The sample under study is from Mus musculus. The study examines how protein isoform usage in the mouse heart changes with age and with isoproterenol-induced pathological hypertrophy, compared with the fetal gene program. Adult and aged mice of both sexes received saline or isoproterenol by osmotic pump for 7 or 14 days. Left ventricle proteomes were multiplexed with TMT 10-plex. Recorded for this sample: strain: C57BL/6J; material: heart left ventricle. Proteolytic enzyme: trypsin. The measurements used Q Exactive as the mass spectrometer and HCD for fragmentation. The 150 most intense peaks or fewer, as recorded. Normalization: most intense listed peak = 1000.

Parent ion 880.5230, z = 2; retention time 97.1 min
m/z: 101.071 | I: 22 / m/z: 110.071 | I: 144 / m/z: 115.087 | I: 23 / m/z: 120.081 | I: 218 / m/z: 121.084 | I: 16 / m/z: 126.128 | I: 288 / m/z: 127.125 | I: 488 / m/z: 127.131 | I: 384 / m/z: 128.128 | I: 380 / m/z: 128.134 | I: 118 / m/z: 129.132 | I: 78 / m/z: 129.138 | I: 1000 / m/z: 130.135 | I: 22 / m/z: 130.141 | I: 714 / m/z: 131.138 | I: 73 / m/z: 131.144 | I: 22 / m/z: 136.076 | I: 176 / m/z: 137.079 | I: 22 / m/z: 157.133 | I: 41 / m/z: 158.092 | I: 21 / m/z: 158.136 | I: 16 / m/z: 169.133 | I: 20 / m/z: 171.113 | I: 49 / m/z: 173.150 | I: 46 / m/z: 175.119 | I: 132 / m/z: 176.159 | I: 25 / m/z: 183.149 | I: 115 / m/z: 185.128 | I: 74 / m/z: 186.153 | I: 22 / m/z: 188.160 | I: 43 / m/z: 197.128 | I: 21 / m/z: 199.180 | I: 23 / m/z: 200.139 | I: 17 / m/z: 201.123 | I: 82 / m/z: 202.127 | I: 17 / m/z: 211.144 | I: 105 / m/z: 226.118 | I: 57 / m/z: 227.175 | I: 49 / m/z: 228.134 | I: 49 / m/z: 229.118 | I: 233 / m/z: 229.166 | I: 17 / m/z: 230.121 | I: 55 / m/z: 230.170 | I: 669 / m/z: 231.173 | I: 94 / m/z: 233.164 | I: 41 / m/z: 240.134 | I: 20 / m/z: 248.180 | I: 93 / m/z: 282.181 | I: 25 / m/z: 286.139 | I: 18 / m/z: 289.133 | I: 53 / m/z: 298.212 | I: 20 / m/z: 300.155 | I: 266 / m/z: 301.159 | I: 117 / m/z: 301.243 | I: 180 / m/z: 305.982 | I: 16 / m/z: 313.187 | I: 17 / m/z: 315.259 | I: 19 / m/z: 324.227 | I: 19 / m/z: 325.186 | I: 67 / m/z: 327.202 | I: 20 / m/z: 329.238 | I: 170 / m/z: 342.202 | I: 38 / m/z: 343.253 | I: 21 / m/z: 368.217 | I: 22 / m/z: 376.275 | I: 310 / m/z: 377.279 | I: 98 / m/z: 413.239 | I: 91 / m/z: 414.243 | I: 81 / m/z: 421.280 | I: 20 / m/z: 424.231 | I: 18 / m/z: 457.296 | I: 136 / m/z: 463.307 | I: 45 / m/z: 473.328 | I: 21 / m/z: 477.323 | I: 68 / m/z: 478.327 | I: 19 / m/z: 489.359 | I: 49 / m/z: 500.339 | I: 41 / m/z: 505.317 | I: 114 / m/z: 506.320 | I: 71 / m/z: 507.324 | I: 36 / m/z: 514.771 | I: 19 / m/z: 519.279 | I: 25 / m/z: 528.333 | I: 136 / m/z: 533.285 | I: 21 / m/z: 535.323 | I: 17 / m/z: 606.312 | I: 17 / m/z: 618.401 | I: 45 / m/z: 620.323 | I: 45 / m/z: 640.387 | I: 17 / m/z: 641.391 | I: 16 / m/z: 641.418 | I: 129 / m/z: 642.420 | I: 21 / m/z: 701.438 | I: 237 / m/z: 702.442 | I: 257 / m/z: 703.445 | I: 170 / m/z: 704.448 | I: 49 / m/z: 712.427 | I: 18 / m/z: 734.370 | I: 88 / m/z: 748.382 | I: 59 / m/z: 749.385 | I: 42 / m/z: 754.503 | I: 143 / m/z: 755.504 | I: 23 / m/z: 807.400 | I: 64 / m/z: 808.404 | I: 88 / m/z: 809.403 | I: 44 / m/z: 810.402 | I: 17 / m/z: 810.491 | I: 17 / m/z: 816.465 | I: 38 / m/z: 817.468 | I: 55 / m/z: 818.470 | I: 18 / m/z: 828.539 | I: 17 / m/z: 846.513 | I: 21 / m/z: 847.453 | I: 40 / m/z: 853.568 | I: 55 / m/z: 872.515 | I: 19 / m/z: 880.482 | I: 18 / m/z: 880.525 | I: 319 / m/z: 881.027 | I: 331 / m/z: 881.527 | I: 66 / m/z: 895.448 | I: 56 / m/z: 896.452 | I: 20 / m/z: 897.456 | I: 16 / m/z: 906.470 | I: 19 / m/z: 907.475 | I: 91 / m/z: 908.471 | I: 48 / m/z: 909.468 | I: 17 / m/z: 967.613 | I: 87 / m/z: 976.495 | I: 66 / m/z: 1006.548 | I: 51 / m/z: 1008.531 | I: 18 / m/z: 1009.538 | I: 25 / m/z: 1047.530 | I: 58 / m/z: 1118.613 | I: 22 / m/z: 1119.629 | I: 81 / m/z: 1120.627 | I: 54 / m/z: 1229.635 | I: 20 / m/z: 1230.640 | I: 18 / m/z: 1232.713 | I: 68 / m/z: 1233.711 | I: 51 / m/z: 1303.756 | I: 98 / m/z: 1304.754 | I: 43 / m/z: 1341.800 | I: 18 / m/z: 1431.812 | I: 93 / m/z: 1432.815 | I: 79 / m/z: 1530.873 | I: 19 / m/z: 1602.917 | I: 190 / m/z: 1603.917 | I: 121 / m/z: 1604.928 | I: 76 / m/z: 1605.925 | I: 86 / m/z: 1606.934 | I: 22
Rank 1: [TMT6plex]-VQAILVNIFGGIMR
Assignment confidence: 99%
Modifications: a TMT 6/10/11-plex tag on the N-terminus | Elemental formula: C78[13C]4H139N20[15N]O19S | Monoisotopic mass: 1759.0381 Da | Explained intensity: 57% | Bond coverage: 10 of 13 | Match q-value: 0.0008 | Organism: Mus musculus | Precursor neutral mass: 1759.031 Da | Order not shown by the fragments: I8-F9, I12-M13
What each peak is:
m/z 101.071: immonium Q
m/z 120.081: immonium F
m/z 121.084: immonium F 13C
m/z 126.128: reporter ion
m/z 127.125: reporter ion
m/z 127.131: reporter ion
m/z 128.128: reporter ion
m/z 128.134: reporter ion
m/z 129.132: reporter ion
m/z 129.138: reporter ion
m/z 130.135: reporter ion
m/z 130.141: reporter ion
m/z 131.138: reporter ion
m/z 131.144: reporter ion
m/z 158.092: y1-NH3
m/z 175.119: y1
m/z 228.134: int. GGI
m/z 230.170: intact tag
m/z 231.173: intact tag 13C
m/z 289.133: y2-NH3
m/z 298.212: int. AIL
m/z 301.243: a1
m/z 313.187: int. QAI
m/z 327.202: int. LVN
m/z 329.238: b1
m/z 457.296: b2
m/z 500.339: a3
m/z 528.333: b3
m/z 533.285: y5
m/z 641.418: b4
m/z 642.420: b4 13C
m/z 754.503: b5
m/z 755.504: b5 13C
m/z 853.568: b6
m/z 880.525: p^2+
m/z 881.027: p^2+ 13C
m/z 881.527: p^2+ 13C2
m/z 907.475: y8
m/z 908.471: y8 13C
m/z 909.468: y8 13C2
m/z 967.613: b7
m/z 1006.548: y9
m/z 1119.629: y10
m/z 1120.627: y10 13C
m/z 1232.713: y11
m/z 1233.711: y11 13C
m/z 1303.756: y12
m/z 1304.754: y12 13C
m/z 1341.800: b11
m/z 1431.812: y13
m/z 1432.815: y13 13C